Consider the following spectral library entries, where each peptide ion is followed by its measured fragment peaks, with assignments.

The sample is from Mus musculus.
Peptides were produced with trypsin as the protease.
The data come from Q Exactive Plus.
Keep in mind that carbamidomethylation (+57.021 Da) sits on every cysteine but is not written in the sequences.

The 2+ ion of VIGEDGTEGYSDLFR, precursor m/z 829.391
120.0810	203	imm(F)
124.0392	128	?
129.1022	350	?
130.0864	61	?
136.0758	280	imm(Y)
147.1127	139	?
158.0923	44	y(1)-NH3
159.0769	100	GT internal
159.0917	262	?
171.0770	51	?
171.1129	58	IG internal
173.1288	105	?
175.1189	350	y(1)
185.1647	999	a(2)
185.1806	49	?
187.0711	198	GE internal
188.0365	89	?
201.1232	115	?
205.0634	94	?
213.1595	359	b(2)
215.1386	42	?
216.0979	102	?
242.1853	53	a(3)
244.0941	49	?
244.1656	126	?
246.1561	58	?
258.1088	60	?
270.1808	133	b(3)
322.1875	93	y(2)
385.1332	50	?
399.2168	145	?
435.2681	223	y(3)
480.7438	43	?
550.3019	47	y(4)
609.2969	112	?
611.3400	234	?
628.3406	100	?
637.3368	179	y(5)
638.3325	47	?
795.3605	135	?
800.3932	97	y(6)
824.4190	199	?
857.4166	523	y(7)
862.4080	55	?
895.4511	113	?
922.4701	48	?
924.4088	140	?
964.4855	57	?
982.4772	180	?
986.4550	351	y(8)
991.4485	42	?
1053.4524	105	?
1069.5188	121	?
1087.5002	63	y(9)
1144.5264	480	y(10)
1170.5614	99	?
1175.6277	117	?
1186.5966	50	?
1241.5293	46	y(11)-H2O
1259.5579	343	y(11)
1388.5968	44	y(12)
1427.5897	255	?
1445.6169	683	y(13)
1526.6315	44	?
Probability: 99%